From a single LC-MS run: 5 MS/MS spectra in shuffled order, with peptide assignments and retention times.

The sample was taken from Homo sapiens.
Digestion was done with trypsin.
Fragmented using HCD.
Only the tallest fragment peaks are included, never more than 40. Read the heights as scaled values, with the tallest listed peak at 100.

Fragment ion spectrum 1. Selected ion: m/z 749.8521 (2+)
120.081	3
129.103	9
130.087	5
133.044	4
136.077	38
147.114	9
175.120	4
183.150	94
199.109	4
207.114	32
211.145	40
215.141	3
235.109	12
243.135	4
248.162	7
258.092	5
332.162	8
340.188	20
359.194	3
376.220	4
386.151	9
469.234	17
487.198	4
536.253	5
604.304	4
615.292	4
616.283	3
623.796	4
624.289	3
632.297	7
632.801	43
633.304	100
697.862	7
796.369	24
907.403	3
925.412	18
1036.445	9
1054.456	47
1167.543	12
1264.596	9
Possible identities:
1. AYPIEQ[+0.9840]YPC[+57.0215]QTK (confidence 0.99)
Peak assignments:
y(1)-H2O	129.10
y(1)-NH3	130.09
immonium C(cam)	133.04
immonium Y	136.08
y(1)	147.11
internal-PI-CO	183.15
a(2)	207.11
internal-PI	211.15
internal-IE-CO	215.14
b(2)	235.11
internal-IE	243.14
y(2)	248.16
internal-PC[+57.0215]	258.09
b(3)	332.16
internal-PIE	340.19
y(3)-NH3	359.19
y(3)	376.22
internal-PC[+57.0215]Q	386.15
internal-PIEQ[+0.9840]	469.23
internal-PC[+57.0215]QT	487.20
y(4)	536.25
y(5)-H2O	615.29
y(5)-NH3	616.28
y(10)-H2O 2+	623.80
y(10)-NH3 2+	624.29
internal-PIEQ[+0.9840]Y	632.30
y(10) 2+	632.80
y(5)	633.30
y(6)	796.37
y(7)-H2O	907.40
y(7)	925.41
y(8)-H2O	1036.45
y(8)	1054.46
y(9)	1167.54
y(10)	1264.60
RT: 71.5 min

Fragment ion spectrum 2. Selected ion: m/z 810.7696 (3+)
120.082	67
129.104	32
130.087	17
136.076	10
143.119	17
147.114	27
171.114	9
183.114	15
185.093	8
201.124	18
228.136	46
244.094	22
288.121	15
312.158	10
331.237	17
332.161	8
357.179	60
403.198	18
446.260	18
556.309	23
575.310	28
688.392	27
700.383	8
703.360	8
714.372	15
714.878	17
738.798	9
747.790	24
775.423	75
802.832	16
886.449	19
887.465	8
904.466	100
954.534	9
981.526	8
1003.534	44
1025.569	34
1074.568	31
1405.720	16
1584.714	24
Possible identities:
1. LNEINEKIAPSFAVESIEDALK (confidence 0.99)
Peak assignments:
immonium F	120.08
y(1)-H2O	129.10
y(1)-NH3	130.09
internal-AV-CO	143.12
y(1)	147.11
internal-AV	171.11
internal-SI-H2O	183.11
internal-PS	185.09
internal-SI	201.12
b(2)	228.14
internal-NE	244.09
y(3)	331.24
internal-PSF	332.16
b(3)	357.18
internal-APSF	403.20
y(4)	446.26
y(5)	575.31
y(6)	688.39
y(13) 2+	703.36
b(13) 2+	714.37
b(13) 2+ 13C	714.88
y(7)	775.42
y(8)-H2O	886.45
y(8)	904.47
b(8)	954.53
y(9)	1003.53
b(9)	1025.57
y(10)	1074.57
y(13)	1405.72
RT: 203.1 min

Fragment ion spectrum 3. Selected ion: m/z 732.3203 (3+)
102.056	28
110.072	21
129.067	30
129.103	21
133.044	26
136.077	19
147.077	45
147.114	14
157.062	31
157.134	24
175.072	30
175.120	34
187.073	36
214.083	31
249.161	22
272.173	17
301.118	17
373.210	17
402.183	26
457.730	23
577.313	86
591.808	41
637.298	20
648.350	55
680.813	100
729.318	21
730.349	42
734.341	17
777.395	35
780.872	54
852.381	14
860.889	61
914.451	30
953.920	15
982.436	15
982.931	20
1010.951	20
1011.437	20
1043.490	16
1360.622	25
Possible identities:
1. SSGGGEC[+57.0215]TVSTQ[+0.9840]EHEAPGTFR (confidence 0.99)
Peak assignments:
immonium E	102.06
immonium H	110.07
immonium C(cam)	133.04
a(2)	147.08
b(2)-H2O	157.06
b(2)	175.07
y(1)	175.12
internal-GE	187.07
b(3)-H2O	214.08
internal-GGGE	301.12
y(8) 2+	457.73
y(5)	577.31
y(11) 2+	637.30
y(6)	648.35
y(12) 2+	680.81
y(13) 2+	730.35
y(7)	777.40
y(14) 2+	780.87
y(15)-NH3 2+	852.38
y(15) 2+	860.89
y(8)	914.45
y(17) 2+	953.92
y(18) 2+	982.44
y(18) 2+ 13C	982.93
y(19) 2+	1010.95
y(9)	1043.49
y(12)	1360.62
RT: 55.4 min

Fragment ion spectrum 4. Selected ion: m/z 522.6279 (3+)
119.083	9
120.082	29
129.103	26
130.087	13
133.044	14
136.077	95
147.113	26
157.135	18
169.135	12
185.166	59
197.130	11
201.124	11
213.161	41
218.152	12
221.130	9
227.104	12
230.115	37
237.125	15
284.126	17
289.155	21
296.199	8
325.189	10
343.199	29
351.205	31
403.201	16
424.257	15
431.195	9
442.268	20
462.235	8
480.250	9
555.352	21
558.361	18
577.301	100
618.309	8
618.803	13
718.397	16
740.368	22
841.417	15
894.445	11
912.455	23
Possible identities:
1. VLTQLVATYPQ[+0.9840]GFK (confidence 0.99)
Peak assignments:
immonium F	120.08
y(1)-H2O	129.10
y(1)-NH3	130.09
immonium Y	136.08
y(1)	147.11
a(2)	185.17
b(2)	213.16
internal-PQ[+0.9840]	227.10
internal-TQ	230.12
internal-PQ[+0.9840]G	284.13
y(5) 2+	289.16
b(3)-H2O	296.20
internal-LTQ-H2O	325.19
internal-LTQ	343.20
y(3)	351.21
b(4)-H2O	424.26
internal-PQ[+0.9840]GF	431.20
b(4)	442.27
y(4)-H2O	462.24
y(4)	480.25
b(5)	555.35
y(5)	577.30
y(6)	740.37
y(7)	841.42
y(8)-H2O	894.45
y(8)	912.46
RT: 143.3 min

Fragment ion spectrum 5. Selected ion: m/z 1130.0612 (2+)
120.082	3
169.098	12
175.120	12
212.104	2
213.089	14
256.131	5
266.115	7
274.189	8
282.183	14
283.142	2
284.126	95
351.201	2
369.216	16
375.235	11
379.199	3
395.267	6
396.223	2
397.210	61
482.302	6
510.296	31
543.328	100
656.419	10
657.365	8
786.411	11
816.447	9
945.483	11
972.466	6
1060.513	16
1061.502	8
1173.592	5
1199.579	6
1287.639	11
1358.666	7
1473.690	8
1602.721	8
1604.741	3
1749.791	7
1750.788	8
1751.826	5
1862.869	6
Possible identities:
1. N[+0.9840]PAIIFEDANLDEC[+57.0215]IPATVR (confidence 0.99)
Peak assignments:
immonium F	120.08
internal-PA	169.10
y(1)	175.12
b(2)	213.09
a(3)	256.13
b(3)-H2O	266.12
y(2)	274.19
internal-PAI	282.18
b(3)	284.13
a(4)	369.22
y(3)	375.24
b(4)-H2O	379.20
internal-PAII	395.27
b(4)	397.21
a(5)	482.30
b(5)	510.30
y(5)	543.33
y(6)	656.42
b(6)	657.37
b(7)	786.41
y(7)	816.45
y(8)	945.48
b(9)	972.47
y(9)	1060.51
y(10)	1173.59
b(11)	1199.58
y(11)	1287.64
y(12)	1358.67
y(13)	1473.69
y(14)	1602.72
y(15)	1749.79
y(15) 13C	1750.79
y(16)	1862.87
RT: 191.6 min